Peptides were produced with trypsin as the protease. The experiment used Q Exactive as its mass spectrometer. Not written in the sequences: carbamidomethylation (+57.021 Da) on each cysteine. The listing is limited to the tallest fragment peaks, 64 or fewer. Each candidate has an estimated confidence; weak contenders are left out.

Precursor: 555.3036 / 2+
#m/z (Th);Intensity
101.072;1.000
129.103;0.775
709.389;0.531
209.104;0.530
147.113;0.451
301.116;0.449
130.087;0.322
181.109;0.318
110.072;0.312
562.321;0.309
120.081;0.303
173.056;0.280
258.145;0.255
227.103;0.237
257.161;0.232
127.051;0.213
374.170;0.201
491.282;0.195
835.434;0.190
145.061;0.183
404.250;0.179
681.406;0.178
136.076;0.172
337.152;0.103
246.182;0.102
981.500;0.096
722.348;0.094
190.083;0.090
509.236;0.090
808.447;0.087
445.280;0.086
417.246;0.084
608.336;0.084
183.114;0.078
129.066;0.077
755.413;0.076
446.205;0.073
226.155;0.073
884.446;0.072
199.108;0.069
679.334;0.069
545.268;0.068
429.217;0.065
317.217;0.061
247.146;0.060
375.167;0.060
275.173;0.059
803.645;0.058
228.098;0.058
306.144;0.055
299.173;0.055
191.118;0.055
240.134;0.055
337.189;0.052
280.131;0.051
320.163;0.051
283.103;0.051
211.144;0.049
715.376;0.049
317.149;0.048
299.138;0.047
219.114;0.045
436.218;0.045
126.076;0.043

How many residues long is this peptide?
The peptide is 9 residues long.

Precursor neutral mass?
1108.593 Da, calculated as (m/z − 1.00728) × 2.

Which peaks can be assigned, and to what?
147.113 (y1), 275.173 (y2), 445.280 (y4), 608.336 (y5), 755.413 (y6), 884.446 (y7), 981.500 (y8), 226.155 (b2), 722.348 (b6), 835.434 (b7), 129.103 (y1-18), 130.087 (y1-17), 257.161 (y2-18), 258.145 (y2-17), 337.189 (b3-18), 299.173 (int GIQ), 374.170 (int PEF), 101.072 (immonium Q), 120.081 (immonium F), 136.076 (immonium Y)

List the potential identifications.
KPEFYGIQK (confidence 99%)

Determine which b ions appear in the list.
b2, b6 and b7.